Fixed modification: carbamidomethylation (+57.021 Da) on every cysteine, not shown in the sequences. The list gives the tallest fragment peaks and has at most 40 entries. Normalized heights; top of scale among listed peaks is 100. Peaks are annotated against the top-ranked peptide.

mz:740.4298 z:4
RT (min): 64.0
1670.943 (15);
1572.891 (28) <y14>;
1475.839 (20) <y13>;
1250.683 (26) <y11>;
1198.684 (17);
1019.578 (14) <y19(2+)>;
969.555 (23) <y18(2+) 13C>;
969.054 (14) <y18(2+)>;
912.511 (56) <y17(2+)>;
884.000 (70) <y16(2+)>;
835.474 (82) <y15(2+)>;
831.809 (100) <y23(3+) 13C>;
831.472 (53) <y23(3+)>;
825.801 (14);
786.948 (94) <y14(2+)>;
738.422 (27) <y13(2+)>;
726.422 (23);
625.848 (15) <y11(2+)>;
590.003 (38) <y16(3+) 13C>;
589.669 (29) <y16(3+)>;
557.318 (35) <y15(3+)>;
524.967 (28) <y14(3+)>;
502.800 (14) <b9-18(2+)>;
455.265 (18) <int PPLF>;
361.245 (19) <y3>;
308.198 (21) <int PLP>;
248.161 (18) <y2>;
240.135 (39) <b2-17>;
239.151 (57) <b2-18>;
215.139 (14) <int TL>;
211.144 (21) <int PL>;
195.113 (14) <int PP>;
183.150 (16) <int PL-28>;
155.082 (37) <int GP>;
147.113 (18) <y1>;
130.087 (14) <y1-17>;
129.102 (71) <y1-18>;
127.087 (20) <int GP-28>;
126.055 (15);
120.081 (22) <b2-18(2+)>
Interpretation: QKPLPPLFTLGPPPPKPNRPPNVDLTK
P(correct): 90%
Mods: none
Molecular formula: C139H224N36O35
Theoretical neutral mass: 2957.6855 Da
Intensity explained: 93%
Cleavages seen: 12 of 26
Species: Homo sapiens
Observed mass: 2957.690 Da
Order not shown by the fragments: Q1-L4, P5-F8, P15-K16, P17-D24

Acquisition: The sample material stems from Homo sapiens. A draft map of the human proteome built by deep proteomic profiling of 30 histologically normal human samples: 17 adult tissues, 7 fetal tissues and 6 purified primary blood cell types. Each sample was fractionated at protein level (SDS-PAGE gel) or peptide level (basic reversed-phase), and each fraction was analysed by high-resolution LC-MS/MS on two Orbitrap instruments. Recorded for this sample: clinical group: histologically normal; time: adult; material: natural killer cells; extract: SDS-PAGE gel protein fractionation; method: gel fractionation, LTQ Orbitrap Elite; fraction: 07. Enzyme: trypsin. Peptides were fragmented with HCD.